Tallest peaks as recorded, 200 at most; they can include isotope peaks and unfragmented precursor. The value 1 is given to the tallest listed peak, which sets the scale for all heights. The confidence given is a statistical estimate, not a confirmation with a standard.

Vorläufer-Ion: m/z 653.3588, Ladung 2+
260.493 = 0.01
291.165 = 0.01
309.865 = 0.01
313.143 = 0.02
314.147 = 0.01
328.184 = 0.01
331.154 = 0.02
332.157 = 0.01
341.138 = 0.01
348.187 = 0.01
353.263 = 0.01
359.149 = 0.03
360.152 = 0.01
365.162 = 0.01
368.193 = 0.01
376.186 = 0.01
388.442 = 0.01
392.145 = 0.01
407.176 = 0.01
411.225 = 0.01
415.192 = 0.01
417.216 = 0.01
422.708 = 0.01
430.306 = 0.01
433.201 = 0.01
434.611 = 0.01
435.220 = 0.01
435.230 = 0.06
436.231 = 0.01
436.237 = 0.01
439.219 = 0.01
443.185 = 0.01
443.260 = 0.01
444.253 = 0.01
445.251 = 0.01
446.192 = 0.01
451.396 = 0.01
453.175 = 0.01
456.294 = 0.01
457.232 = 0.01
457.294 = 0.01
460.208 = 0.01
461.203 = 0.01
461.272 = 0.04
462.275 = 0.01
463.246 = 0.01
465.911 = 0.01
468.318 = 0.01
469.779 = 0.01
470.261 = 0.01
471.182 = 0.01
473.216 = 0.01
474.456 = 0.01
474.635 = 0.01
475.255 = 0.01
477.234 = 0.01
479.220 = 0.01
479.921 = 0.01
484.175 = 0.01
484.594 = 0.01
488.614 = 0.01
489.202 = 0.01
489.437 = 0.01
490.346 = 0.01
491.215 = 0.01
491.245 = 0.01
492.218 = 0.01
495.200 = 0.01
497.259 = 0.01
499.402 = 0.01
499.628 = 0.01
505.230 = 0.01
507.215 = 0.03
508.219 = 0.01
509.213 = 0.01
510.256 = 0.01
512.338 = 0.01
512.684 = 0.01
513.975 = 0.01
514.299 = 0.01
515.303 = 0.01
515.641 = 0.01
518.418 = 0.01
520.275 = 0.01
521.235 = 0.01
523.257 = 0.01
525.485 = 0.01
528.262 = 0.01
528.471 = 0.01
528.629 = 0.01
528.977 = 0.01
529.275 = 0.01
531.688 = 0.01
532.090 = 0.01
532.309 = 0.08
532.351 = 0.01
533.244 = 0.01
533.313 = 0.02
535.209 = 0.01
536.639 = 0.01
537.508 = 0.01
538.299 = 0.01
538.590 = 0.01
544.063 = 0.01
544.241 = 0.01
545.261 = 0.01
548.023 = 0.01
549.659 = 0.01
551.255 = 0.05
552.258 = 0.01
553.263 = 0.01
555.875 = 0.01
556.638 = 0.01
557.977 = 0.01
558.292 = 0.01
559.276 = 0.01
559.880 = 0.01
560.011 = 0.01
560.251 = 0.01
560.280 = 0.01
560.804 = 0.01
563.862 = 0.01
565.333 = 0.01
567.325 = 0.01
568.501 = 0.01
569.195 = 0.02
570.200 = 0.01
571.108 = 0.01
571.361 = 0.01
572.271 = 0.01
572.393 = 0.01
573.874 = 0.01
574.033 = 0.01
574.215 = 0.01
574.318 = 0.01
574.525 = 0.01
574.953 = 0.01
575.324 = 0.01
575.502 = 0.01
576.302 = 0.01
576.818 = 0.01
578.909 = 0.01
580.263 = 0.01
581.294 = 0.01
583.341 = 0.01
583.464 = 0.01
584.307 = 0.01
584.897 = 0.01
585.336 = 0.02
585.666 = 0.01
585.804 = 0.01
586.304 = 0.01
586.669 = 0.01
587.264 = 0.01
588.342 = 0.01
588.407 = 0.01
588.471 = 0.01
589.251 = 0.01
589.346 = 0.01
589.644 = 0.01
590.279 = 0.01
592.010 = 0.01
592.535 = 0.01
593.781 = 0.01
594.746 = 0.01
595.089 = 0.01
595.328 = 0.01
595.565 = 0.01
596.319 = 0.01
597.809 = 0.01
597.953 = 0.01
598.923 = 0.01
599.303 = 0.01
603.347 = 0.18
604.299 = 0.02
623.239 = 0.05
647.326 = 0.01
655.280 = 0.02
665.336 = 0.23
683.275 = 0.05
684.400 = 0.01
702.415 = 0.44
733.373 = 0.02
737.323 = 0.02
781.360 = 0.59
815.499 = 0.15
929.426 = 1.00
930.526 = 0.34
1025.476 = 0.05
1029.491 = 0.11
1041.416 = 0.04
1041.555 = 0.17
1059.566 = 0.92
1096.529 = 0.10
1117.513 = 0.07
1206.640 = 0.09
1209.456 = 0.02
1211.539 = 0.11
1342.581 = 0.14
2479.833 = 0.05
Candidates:
  VFEDIVAALGSGK - 99%
Mods: none; Formula: C59H96N14O19; Monoisotopic mass: 1304.6976 Da; Error: +4.2 ppm; Cleavages seen: 10 of 12; Observed mass: 1304.703 Da; Order taken from the database: S11-K13
Identified fragments: 291.165 y3; 348.187 y4; 461.272 y5; 532.309 y6; 603.347 y7; 702.415 y8; 815.499 y9; 930.526 y10; 1059.566 y11; 1206.640 y12; 376.186 b3; 491.215 b4; 604.299 b5; 443.260 y5-18; 514.299 y6-18; 585.336 y7-18; 684.400 y8-18; 1041.555 y11-18; 576.302 a5; 328.184 DIV internal; 392.145 FED internal; 457.232 EDIV internal; 505.230 FEDI internal; 462.275 y5 M+1; 492.218 b4 M+1; 515.303 y6-18 M+1; 533.313 y6 M+1

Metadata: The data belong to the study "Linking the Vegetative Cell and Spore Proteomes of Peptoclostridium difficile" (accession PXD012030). The sample was obtained from Clostridioides difficile 630. The study compares the proteomes of Peptoclostridium difficile vegetative cells and spores. 15N-labelled vegetative cells are mixed with unlabelled spores for relative quantification of proteins shared or specific to each cell form. Bead-beating lysis, reduction/alkylation, Lys-C/trypsin digestion, C18 desalting, ZIC-HILIC fractionation into 10 fractions; nanoLC C18 (120 min gradient) on Apex Ultra 7 T FT-ICR, data-dependent MS/MS; 15N metabolic labelling of vegetative cells. Digestion was done with trypsin.